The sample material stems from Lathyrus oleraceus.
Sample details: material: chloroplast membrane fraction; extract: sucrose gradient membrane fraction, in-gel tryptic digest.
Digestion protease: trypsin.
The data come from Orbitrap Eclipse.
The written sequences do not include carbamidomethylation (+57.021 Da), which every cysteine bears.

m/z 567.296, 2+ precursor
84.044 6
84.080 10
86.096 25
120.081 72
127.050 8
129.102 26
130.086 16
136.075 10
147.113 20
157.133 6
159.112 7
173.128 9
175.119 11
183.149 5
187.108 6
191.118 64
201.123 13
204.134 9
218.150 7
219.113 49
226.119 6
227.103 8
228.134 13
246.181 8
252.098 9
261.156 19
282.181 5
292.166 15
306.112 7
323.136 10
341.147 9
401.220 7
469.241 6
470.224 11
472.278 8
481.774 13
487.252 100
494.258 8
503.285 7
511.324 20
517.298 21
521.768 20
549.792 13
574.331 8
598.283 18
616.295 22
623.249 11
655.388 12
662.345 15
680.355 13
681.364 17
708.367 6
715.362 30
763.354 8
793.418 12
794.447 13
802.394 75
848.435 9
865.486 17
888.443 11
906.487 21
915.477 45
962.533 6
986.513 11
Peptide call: FALSVEPENK (prob. 99%)
Share of listed intensity explained: 63%
Cleavages seen: 8 of 9
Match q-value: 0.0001
Protein match: hydroxyacylglutathione hydrolase (KIW84_057983, A0A9D4X7H7)
Position in protein: 252-261
Order not shown by the fragments: P7-E8
Fragment ions: 84.044 is imm. E-H2O | 84.080 is imm. K-NH3 | 86.096 is imm. L/I | 120.081 is imm. F | 129.102 is y1-H2O | 130.086 is y1-NH3 | 147.113 is y1 | 159.112 is int SV-CO | 173.128 is int LS-CO | 187.108 is int SV | 191.118 is a2 | 201.123 is int LS | 219.113 is b2 | 227.103 is int EP | 261.156 is y2 | 323.136 is int PEN-H2O | 341.147 is int PEN | 401.220 is b4-H2O | 469.241 is y4-H2O | 470.224 is y4-NH3 | 487.252 is y4 | 598.283 is y5-H2O | 616.295 is y5 | 715.362 is y6 | 802.394 is y7 | 915.477 is y8 | 986.513 is y9